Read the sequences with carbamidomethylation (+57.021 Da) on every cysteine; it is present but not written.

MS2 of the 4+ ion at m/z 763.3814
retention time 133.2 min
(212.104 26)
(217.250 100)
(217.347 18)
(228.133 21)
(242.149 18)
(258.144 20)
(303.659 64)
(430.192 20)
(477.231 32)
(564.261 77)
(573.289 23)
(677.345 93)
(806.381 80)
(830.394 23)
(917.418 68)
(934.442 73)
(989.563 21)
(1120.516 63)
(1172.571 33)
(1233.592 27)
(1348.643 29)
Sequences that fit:
1) DLKDTSTSIQTVVSNLDIWQELSSNEK | probable
Calculated monoisotopic mass: 3049.5092 Da
Explained intensity: 75%
Cleavages seen: 9 of 26
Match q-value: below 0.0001
Precursor neutral mass: 3049.496 Da
Peak identities: int NL 228.133; int IQ 242.149; y2-H2O 258.144; int SNLD 430.192; y4 477.231; y5 564.261; b5 573.289; y6 677.345; y7 806.381; b8-H2O 830.394; y8-NH3 917.418; y8 934.442; y9 1120.516; b11-H2O 1172.571; y10 1233.592; y11 1348.643

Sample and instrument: The sample is from Streptococcus mutans serotype C. Sample details: material: cytoplasmic membrane; medium: Terleckyj defined medium; genotype: wild type. Enzyme used for proteolysis: trypsin. The mass spectrometer was Q Exactive HF.